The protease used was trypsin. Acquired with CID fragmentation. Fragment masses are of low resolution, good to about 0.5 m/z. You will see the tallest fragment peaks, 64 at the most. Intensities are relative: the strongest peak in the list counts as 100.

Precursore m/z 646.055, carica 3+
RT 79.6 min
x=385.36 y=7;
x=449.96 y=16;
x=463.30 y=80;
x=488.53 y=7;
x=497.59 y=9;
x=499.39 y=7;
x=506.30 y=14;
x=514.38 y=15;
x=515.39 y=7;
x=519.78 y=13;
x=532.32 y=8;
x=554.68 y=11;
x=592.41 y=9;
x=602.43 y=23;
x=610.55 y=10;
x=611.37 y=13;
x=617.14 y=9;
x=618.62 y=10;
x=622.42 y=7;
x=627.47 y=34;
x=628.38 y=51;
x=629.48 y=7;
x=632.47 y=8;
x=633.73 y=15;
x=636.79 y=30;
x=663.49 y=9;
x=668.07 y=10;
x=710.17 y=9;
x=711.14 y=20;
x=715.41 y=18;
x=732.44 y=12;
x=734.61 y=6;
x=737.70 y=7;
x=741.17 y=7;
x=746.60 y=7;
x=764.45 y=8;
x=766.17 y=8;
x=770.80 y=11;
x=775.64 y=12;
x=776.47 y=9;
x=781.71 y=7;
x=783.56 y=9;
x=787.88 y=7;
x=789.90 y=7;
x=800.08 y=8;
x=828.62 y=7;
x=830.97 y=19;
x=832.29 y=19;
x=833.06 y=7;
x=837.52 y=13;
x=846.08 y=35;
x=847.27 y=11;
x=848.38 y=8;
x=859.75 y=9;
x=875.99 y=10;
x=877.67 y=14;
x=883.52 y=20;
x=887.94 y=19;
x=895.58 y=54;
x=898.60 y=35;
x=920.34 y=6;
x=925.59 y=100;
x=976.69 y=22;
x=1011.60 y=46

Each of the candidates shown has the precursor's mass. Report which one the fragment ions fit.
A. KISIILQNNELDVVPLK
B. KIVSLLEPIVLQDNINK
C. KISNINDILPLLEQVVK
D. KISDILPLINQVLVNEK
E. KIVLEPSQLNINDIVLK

C, which is KISNINDILPLLEQVVK. The b and y ions that match come to 6 for A, 6 for B, 18 for C, 10 for D and 6 for E.

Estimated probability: 0.99
Assignments: y8 925.59, y8^2+ 463.30, b16^2+ 895.58, b9 1011.60, b15^2+ 846.08, b8 898.60, y5 602.43, y6 715.41, b8^2+ 449.96, b9^2+ 506.30, b11^2+ 611.37, y9^2+ 519.78, b13^2+ 732.44, b12^2+ 668.07, y7 828.62